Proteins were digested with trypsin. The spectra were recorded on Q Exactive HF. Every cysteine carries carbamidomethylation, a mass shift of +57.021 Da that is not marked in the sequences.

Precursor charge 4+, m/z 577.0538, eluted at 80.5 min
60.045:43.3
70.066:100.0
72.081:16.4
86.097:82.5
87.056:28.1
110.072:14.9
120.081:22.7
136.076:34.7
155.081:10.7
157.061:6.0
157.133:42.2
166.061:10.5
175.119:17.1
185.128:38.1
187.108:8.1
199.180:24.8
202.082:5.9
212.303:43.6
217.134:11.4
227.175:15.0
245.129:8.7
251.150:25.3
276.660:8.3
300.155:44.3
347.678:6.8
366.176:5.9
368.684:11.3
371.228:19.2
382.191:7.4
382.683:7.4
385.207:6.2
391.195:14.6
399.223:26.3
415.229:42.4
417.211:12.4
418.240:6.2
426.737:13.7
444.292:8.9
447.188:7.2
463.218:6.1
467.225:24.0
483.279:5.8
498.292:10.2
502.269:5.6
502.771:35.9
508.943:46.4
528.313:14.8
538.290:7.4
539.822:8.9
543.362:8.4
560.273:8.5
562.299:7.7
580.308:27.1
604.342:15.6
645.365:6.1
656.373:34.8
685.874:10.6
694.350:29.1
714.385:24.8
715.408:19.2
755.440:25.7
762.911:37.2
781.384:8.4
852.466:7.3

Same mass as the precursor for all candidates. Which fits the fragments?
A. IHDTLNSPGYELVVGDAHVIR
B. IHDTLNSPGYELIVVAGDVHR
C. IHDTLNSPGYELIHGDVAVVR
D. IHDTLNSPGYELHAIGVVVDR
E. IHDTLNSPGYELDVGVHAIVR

Option: C; peptide: IHDTLNSPGYELIHGDVAVVR.

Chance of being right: 99%
Fragment matches: 70.07 (P immonium), 86.10 (L/I immonium), 508.94 (y(14)³⁺), 60.05 (S immonium), 762.91 (y(14)²⁺), 136.08 (Y immonium), 694.35 (b(6)), 87.06 (N immonium), 580.31 (b(5)), 251.15 (b(2)), 199.18 (LI-CO internal), 714.39 (y(13)²⁺), 467.23 (b(4)), 715.41 (y(7)), 175.12 (y(1)), 72.08 (V immonium), 604.34 (y(11)²⁺), 227.18 (LI internal), 110.07 (H immonium), 391.20 (b(7)²⁺), 426.74 (y(8)²⁺), 155.08 (PG internal), 685.87 (y(12)²⁺), 444.29 (y(4)), 539.82 (y(10)²⁺), 560.27 (PGYEL internal), 543.36 (y(5)), 781.38 (b(7)), 562.30 (b(5)-H2O), 382.19 (b(7)-H2O²⁺), 382.68 (b(7)-NH3²⁺), 852.47 (y(8)), 447.19 (PGYE internal), 347.68 (b(6)²⁺), 385.21 (DVAV internal), 463.22 (GYEL internal), 202.08 (NS internal), 366.18 (b(3)), 483.28 (y(9)²⁺)